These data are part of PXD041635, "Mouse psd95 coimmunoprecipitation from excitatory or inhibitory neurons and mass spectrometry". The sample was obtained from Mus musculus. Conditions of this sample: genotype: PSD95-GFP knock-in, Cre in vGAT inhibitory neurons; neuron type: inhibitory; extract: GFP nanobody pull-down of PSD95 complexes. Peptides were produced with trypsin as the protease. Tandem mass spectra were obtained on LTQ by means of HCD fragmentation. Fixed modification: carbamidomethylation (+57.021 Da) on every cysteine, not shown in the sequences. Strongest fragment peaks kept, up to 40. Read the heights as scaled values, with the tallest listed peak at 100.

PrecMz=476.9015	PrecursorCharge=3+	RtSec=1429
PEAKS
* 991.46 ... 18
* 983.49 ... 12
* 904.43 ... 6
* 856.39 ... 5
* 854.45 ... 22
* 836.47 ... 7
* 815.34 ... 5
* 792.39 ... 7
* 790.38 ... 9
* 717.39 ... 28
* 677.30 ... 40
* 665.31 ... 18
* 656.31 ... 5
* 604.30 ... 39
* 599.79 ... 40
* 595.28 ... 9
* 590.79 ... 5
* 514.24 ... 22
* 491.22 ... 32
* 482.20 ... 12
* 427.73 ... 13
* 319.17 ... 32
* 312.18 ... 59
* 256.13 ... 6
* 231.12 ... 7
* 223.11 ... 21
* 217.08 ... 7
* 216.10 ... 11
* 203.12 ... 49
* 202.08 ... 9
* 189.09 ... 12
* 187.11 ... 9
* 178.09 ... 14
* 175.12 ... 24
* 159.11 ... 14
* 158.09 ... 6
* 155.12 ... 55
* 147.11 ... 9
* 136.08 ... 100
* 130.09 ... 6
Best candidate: VMSQEHLLGDGSR
Reliability: 0.99
Modified residues: none; From protein: Protein shisa-7 (Shisa7, Q8C3Q5); Organism: Mus musculus; Precursor neutral mass: 1427.683 Da; Residues the ladder does not order: S3-Q4, G9-D10, G11-S12
Fragment annotation:
158.09  y1-NH3
175.12  y1
203.12  a2
216.10  int SQ
231.12  b2
319.17  y3
427.73  y8++
482.20  int SQEH
491.22  y5
590.79  y11-H2O++
599.79  y11++
604.30  y6
656.31  y12-H2O++
665.31  y12++
717.39  y7
854.45  y8
983.49  y9